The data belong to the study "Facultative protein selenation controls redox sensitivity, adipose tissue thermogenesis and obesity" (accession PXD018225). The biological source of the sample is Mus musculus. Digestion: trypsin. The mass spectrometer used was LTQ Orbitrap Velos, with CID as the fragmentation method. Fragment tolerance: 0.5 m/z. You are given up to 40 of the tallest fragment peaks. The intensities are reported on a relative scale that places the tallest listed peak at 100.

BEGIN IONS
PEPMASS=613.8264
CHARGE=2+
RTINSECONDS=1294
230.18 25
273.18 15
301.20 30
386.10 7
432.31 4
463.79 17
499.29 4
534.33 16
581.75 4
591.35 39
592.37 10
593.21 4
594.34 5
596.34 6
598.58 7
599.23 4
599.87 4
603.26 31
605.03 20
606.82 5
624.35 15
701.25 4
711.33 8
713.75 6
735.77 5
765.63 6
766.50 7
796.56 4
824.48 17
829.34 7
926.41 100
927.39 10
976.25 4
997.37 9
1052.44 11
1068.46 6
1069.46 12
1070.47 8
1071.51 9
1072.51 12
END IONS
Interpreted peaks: 603.26 [y4+], 829.34 [y6+ +PE], 926.41 [y7+ +P], 463.79 [y7++], 301.20 [b1+ +[TMT6plex]-A], 624.35 [b4+ +PPE], 711.33 [b5+ +S], 824.48 [b6+ +L], 1052.44 [b7+ +C[Nethylmaleimide]], 386.10 [y2-NH3+], 499.29 [y3-NH3+], 273.18 [a1+], 596.34 [a4+], 605.03 [prec-H2O++], 927.39 [y7+ isotope]
Best candidate: [TMT6plex]-APPESLC[Nethylmaleimide]R
ID confidence: 0.99
Mods: a TMT 6/10/11-plex tag on the N-terminus and N-ethylmaleimide on C7; Elemental formula: C50[13C]4H88N13[15N]O16S; Matched intensity: 57%; Cleavages seen: 6 of 7; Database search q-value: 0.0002; From protein: N(G),N(G)-dimethylarginine dimethylaminohydrolase 1 (Ddah1, Q9CWS0); Order taken from the database: P3-E4